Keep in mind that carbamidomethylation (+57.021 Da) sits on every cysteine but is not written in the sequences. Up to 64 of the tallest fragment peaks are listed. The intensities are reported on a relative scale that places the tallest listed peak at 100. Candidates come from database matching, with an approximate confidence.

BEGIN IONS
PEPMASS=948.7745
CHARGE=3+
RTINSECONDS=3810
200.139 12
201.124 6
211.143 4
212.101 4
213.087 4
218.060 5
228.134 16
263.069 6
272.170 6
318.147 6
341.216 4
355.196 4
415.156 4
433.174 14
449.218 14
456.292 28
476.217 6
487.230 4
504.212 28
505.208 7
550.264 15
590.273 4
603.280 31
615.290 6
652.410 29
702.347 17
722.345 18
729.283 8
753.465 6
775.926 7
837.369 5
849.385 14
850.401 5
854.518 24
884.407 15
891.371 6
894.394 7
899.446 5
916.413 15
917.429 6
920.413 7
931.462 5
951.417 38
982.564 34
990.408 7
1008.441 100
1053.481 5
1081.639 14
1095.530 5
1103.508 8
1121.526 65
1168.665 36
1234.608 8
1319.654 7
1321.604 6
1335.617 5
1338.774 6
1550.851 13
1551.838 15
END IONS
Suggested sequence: AVM(+15.99)DAVVM(+15.99)ATENGSTTIIGGGDTATCAAK [0.99]
PTMs: oxidation on M3 and oxidation on M8
Formula: C114H194N32O46S3
Theoretical neutral mass: 2843.2987 Da
Precursor error: +1.0 ppm
Matched intensity: 55%
Backbone bonds with an ion: 16 of 28
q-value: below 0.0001
Observed mass: 2843.302 Da
Order taken from the database: A1-M3, T10-T16, T23-A24, C26-K29
Interpreted peaks: 200.14 is y2-18, 201.12 is y2-17, 228.13 is int IGG, 263.07 is int M(+15.99)D, 318.15 is b3, 341.22 is int IIGG, 433.17 is b4, 449.22 is y4, 476.22 is y10^2+, 504.21 is b5, 550.26 is y5, 603.28 is b6, 702.35 is b7, 722.35 is y7, 837.37 is y8, 849.39 is b8, 894.39 is y9, 920.41 is b9, 951.42 is y10, 1008.44 is y11, 1103.51 is y12-18, 1121.53 is y12, 1234.61 is y13

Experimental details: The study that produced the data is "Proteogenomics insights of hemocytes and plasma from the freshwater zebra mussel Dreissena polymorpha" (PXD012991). Sample species: Dreissena polymorpha. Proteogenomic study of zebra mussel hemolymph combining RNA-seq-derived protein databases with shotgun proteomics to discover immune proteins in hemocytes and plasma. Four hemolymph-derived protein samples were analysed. Digestion was done with trypsin. Instrument: Q Exactive.